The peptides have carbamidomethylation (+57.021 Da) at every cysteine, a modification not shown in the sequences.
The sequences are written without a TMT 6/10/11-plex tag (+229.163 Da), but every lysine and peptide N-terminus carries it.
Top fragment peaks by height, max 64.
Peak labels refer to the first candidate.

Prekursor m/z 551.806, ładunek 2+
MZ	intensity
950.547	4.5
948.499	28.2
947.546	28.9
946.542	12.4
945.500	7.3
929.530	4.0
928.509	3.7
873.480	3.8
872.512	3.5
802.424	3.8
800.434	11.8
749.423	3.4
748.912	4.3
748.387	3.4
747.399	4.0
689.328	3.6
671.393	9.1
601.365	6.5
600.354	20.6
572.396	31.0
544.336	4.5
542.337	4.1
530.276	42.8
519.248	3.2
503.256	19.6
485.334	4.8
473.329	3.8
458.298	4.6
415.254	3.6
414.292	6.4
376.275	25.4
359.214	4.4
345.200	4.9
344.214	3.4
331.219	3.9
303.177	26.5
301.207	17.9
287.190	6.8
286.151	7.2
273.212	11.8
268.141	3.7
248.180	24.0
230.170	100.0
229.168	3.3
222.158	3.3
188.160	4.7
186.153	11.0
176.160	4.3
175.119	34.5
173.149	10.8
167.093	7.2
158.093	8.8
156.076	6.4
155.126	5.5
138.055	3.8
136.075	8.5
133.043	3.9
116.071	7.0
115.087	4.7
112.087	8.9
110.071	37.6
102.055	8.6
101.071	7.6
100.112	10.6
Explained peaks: Q immonium 101.071, E immonium 102.055, R-NH3 immonium 112.087, y1-NH3 158.093, y1 175.119, intact tag 230.170, a1 273.212, y2-NH3 286.151, b1 301.207, y2 303.177, b2 414.292, b3 485.334, y4 503.256, b4 600.354, b5 671.393, y6 689.328, b6 800.434
Candidates, best first:
1) AIADAEQR - near certain
Termini: one end was not made by the enzyme

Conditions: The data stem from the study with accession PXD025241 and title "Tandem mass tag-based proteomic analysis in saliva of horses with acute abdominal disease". The sample was obtained from Equus caballus. Experimental condition: material: saliva; mixed conditions: acute abdominal disease and healthy horses with pooled internal standard. Enzyme: trypsin. The peptides were measured on Q Exactive Plus.